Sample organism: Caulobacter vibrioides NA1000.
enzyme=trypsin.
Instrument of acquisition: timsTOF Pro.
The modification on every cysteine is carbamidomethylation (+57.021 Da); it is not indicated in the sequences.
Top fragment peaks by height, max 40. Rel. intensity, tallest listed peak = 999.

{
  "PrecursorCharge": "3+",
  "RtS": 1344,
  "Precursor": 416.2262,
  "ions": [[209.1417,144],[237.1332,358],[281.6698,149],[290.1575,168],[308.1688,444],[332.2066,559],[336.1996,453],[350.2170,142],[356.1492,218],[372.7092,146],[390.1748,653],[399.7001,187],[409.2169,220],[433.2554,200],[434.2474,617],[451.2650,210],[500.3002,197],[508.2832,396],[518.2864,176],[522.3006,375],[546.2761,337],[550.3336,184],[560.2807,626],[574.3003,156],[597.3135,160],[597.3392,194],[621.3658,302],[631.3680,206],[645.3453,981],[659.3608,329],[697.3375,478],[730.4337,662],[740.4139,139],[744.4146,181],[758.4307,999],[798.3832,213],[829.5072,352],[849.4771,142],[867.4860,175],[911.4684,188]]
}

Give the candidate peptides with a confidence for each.
VHVLTHGLHYA
Est. probability: 99%
Other contenders: none

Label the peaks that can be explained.
a2 209.14, b2 237.13, internal HGL 308.17, b3 336.20, internal HVL 350.22, b7++ 372.71, y3 390.17, y7++ 399.70, internal LTHG 409.22, internal HVLT 451.27, b5 550.33, y5 560.28, y10++ 574.30, y6 697.34, b7 744.41, y7 798.38, y8 911.47